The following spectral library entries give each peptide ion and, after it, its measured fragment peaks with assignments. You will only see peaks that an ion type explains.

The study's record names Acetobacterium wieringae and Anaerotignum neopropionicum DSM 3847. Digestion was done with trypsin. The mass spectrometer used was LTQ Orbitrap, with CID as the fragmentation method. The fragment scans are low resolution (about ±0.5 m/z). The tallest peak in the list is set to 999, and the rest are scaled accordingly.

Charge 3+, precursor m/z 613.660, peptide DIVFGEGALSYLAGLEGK
BEGIN PEAKS
* 229.1|92 <b2>
* 457.3|85 <b4-H2O>
* 503.3|307 <y5>
* 574.4|218 <y6>
* 633.4|338 <b12 2+>
* 668.6|379 <b13 2+>
* 718.3|146 <b7>
* 756.6|158 <y15 2+>
* 805.9|999 <y16 2+>
* 846.8|79 <b17 2+>
* 850.6|104 <y8>
* 902.3|155 <b9>
END PEAKS
Assignment confidence: 0.99